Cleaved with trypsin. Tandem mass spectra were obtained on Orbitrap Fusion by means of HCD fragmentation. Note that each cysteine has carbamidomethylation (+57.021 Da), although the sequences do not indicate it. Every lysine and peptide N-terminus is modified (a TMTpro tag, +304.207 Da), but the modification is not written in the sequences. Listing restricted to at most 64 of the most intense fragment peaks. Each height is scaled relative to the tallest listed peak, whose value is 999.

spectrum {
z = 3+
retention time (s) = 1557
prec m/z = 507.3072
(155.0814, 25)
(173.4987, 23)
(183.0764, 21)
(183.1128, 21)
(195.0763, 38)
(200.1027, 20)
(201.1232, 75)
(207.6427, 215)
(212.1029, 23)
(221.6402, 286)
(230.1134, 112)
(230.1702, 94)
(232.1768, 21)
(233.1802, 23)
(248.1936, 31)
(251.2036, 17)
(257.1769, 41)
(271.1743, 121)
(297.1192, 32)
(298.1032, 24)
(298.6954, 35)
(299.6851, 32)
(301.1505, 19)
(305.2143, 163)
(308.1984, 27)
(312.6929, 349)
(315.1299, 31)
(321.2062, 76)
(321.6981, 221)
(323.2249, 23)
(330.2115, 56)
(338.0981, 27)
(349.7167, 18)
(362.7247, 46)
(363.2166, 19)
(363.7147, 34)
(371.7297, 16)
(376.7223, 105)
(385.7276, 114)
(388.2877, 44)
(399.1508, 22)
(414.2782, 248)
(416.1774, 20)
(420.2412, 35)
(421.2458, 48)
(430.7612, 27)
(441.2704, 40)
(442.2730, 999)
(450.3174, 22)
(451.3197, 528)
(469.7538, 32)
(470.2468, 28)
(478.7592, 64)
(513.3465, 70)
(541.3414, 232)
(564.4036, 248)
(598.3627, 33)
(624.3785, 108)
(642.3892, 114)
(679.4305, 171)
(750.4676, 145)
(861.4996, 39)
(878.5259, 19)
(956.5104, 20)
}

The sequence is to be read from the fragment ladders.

Precursor m/z = 507.3072, charge = 3+, neutral mass = 1518.900 Da.

y ions in order from the C-terminus, measured from water plus a proton (19.018):
y1 451.3197: +432.3019 = K(+304.21)
y2 564.4036: +113.0839 = L/I
y3 679.4305: +115.0269 = D
y4 750.4676: +71.0371 = A
y5 878.5259: +128.0583 = Q
Remainder from the last y ion to MH+: 641.38 = unidentified residues

The b series is read from the N-terminus and starts from a proton (1.007):
b1 442.2730: +441.2657 = H with the terminal +304.21
b2 541.3414: +99.0684 = V
b3 642.3892: +101.0478 = T
b(n) 956.5104: +314.1212 = a gap, perhaps Q + W
Between the last b ion and the whole peptide (MH+ - H2O): 545.39 = a gap, perhaps K(+304.21) + L/I

matched_peptide = HVTQADLK; calculated_mass = 1518.902 Da. The mass differences alone cannot distinguish L from I.

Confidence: 0.99
Annotation:
442.2730,b1
451.3197,y1
312.6929,b3-H2O++
221.6402,b1++
564.4036,y2
414.2782,a1
541.3414,b2
321.6981,b3++
679.4305,y3
305.2143,cleaved tag
750.4676,y4
271.1743,b2++
642.3892,b3
385.7276,b4++
230.1134,int TQ
624.3785,b3-H2O
376.7223,b4-H2O++
201.1232,int VT
513.3465,a2
478.7592,b6++
421.2458,b5++
861.4996,y5-NH3
469.7538,b6-H2O++
315.1299,int QAD
470.2468,b6-NH3++
430.7612,y5-H2O++
212.1029,int TQ-H2O
183.1128,int VT-H2O
200.1027,int QA
956.5104,b6
416.1774,int TQAD
878.5259,y5
301.1505,int TQA